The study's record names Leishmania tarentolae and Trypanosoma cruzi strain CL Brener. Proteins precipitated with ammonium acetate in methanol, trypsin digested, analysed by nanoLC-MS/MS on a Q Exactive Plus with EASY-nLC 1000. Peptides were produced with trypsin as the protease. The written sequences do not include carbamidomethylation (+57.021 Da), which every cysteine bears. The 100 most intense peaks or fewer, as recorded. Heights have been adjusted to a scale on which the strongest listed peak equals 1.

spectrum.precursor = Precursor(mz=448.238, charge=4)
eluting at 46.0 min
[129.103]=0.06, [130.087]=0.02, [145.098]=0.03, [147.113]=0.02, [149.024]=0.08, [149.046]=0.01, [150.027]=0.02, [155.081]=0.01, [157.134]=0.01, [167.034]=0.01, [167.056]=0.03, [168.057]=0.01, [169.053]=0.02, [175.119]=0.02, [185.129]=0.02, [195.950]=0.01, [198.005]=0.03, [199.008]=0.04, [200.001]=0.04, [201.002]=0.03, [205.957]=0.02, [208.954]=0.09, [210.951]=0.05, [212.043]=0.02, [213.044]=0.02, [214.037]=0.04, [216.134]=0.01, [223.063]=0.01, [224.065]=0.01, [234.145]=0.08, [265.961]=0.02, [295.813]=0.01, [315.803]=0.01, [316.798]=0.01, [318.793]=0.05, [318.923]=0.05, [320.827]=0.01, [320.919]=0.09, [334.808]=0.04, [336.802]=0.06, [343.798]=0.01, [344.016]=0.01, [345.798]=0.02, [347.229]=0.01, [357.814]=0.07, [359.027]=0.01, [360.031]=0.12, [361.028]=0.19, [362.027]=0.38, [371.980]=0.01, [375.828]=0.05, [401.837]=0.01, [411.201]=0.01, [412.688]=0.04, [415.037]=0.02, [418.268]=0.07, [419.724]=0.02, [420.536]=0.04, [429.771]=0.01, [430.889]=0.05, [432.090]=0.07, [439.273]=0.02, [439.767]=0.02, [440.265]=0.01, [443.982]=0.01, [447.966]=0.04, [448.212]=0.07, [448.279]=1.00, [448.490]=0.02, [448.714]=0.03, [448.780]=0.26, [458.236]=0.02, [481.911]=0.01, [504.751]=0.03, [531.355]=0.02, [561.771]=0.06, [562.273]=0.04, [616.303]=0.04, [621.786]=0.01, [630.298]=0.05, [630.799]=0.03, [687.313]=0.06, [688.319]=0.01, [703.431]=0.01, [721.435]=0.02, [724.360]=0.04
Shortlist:
- RQAESDHAINHLAISK [0.99]
Mods: none
Chemical formula: C75H124N26O25
Calculated mass: 1788.9231 Da
Matched intensity: 17%
Bonds covered: 9 of 15
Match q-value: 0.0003
Precursor neutral mass: 1788.923 Da
Ions assigned: [(129.103, "y1-H2O"), (130.087, "y1-NH3"), (147.113, "y1"), (216.134, "y2-H2O"), (234.145, "y2"), (347.229, "y3"), (412.688, "b7 2+"), (418.268, "y4"), (420.536, "b11 3+"), (439.273, "y8-H2O 2+"), (439.767, "y8-NH3 2+"), (440.265, "y8-NH3 2+ iso1"), (443.982, "p-NH3 4+"), (458.236, "b12 3+"), (481.911, "b13 3+"), (504.751, "b9 2+"), (531.355, "y5"), (561.771, "b10 2+"), (562.273, "b10 2+ iso1"), (621.786, "b11-NH3 2+"), (630.298, "b11 2+"), (630.799, "b11 2+ iso1"), (687.313, "b6"), (688.319, "b6 iso1")]